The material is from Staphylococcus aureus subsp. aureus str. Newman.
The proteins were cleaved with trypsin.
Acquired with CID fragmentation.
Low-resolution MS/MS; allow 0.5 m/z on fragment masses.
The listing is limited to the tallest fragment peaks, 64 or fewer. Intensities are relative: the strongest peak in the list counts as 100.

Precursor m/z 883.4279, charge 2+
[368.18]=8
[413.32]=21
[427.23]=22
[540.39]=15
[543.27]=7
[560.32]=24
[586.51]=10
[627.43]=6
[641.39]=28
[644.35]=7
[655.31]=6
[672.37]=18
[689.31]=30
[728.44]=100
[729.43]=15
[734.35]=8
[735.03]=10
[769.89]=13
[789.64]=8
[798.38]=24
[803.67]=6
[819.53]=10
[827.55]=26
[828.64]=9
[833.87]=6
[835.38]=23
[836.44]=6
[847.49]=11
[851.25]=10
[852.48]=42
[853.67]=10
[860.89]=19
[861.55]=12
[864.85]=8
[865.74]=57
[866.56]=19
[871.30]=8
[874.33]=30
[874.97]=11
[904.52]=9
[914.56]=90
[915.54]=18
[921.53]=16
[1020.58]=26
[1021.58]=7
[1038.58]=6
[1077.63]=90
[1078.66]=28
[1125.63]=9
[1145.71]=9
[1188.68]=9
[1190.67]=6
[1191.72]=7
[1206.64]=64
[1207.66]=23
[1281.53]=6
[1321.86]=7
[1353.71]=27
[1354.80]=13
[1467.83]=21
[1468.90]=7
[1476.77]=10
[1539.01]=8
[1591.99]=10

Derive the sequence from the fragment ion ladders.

The precursor ion at m/z 883.4279 carries charge 2+, so its neutral mass is 1764.841 Da.

y fragments, read from the C-terminus, starting with one water and one proton (19.018):
y? 427.23: +408.21 = a gap, left open
y? 540.39: +113.16 = L/I
y? 641.39: +101.00 = T
y? 728.44: +87.05 = S
y? 827.55: +99.11 = V
y? 914.56: +87.01 = S
y? 1077.63: +163.07 = Y
y? 1206.64: +129.01 = E
y? 1353.71: +147.07 = F
y? 1467.83: +114.12 = N
MH+ minus the last y ion: 298.02 = a gap, left open

b-ion series, N-terminus onward, starting at 1.007 (a proton):
b? 413.32: +412.31 = a gap, left open
b? 560.32: +147.00 = F
b? 689.31: +128.99 = E
b? 852.48: +163.17 = Y
b? 1038.58: +186.10 = a mass that would fit W, or A + D, or E + G, or S + V
b? 1125.63: +87.05 = S
b? 1476.77: +351.14 = a gap, left open
(MH+ - H2O) less the final b ion: 271.07 = a mass that would fit D + R

From b 1476.77, y 427.23 and the neutral mass: 137.14 = H

Combined: [298.02]NFEYSVSTLH[271.07]. These steps give only the mass of each gap. Read L as L or I.

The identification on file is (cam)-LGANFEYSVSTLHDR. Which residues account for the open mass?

298.02 = (cam)-LGA (calculated 298.164)
271.07 = DR (calculated 271.128)
The peptide's calculated mass is 1764.843 Da.

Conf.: 90%
Annotated peaks:
728.44,y6
914.56,y8
1077.63,y9
1206.64,y10
852.48,b7
874.33,parent-H2O++
689.31,b6
1078.66,y9 M+1
641.39,y5
1353.71,y11
1020.58,b9-H2O
827.55,y7
560.32,b5
798.38,y14++
1207.66,y10 M+1
835.38,b7-NH3
427.23,y3
1467.83,y12
413.32,b4
915.54,y8 M+1
672.37,b6-NH3
921.53,b8-H2O
540.39,y4
729.43,y6 M+1
769.89,y13++
1354.80,y11 M+1
1476.77,b13
853.67,b7 M+1
1188.68,y10-H2O
1125.63,b10
828.64,y7 M+1
734.35,y12++
789.64,y14-H2O++
543.27,b5-NH3
1468.90,y12 M+1
1321.86,b12-H2O
836.44,b7-NH3 M+1
1038.58,b9